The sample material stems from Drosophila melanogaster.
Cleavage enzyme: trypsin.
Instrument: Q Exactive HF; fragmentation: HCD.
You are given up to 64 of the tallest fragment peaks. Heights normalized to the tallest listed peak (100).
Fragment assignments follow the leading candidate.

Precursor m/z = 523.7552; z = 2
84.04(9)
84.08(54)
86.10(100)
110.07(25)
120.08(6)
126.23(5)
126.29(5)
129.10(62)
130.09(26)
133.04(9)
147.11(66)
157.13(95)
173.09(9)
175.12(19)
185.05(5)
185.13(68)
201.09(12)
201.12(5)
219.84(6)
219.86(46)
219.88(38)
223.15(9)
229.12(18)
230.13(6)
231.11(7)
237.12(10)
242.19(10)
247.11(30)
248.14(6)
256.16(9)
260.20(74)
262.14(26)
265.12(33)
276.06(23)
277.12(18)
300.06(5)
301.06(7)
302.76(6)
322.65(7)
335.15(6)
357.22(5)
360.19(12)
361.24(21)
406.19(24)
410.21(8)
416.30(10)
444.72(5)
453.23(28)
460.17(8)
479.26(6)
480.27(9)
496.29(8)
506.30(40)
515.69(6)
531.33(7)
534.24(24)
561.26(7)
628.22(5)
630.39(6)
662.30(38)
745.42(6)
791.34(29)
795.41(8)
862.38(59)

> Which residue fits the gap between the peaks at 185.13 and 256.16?
The spacing of 71.03 matches alanine (A), whose residue mass is 71.04.

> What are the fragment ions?
y(1) (175.12), y(2) (335.15), y(3) (406.19), y(4) (534.24), y(5) (662.30), y(6) (791.34), y(7) (862.38), b(2) (185.13), b(3) (256.16), a(2) (157.13), imm(E-18) (84.04), imm(L/I) (86.10), imm(C(cam)) (133.04)

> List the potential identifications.
ALAEQQAC[Carbamidomethyl]R
Confidence: secure